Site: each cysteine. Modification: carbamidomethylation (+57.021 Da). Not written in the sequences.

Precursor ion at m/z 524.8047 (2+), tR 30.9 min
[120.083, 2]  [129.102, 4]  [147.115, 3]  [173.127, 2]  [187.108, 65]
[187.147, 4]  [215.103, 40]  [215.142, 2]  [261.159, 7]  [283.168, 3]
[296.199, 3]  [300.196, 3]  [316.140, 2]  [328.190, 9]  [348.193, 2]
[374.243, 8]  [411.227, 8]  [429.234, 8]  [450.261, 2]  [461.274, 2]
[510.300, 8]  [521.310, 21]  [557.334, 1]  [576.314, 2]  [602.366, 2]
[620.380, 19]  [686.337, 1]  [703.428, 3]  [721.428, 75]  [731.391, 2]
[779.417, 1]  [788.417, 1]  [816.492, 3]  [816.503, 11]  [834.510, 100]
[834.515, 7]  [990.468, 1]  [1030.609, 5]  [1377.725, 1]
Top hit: DVLTVFLNK
Match probability: 99%
Formula: C49H81N11O14
Monoisotopic mass: 1047.5964 Da
Precursor mass error: -1.5 ppm
Explained intensity: 91%
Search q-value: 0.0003
Residues whose order the peaks leave open: D1-V2
Explained peaks:
m/z 120.08: immonium F
m/z 129.10: y1-H2O
m/z 147.12: y1
m/z 187.11: a2
m/z 187.15: LT-CO internal
m/z 215.10: b2
m/z 215.14: LT internal
m/z 261.16: y2
m/z 300.20: a3
m/z 328.19: b3
m/z 348.19: TVF internal
m/z 374.24: y3
m/z 411.23: b4-H2O
m/z 429.23: b4
m/z 510.30: b5-H2O
m/z 521.31: y4
m/z 620.38: y5
m/z 703.43: y6-H2O
m/z 721.43: y6
m/z 816.50: y7-H2O
m/z 834.51: y7

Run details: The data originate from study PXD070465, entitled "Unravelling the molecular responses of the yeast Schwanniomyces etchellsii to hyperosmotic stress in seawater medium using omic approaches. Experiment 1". Sample conditions: organism: Schwanniomyces etchellsii; strain: CECT 11406; material: yeast cells. Proteins were digested with trypsin. Measurements were performed with TripleTOF 6600+ as the instrument.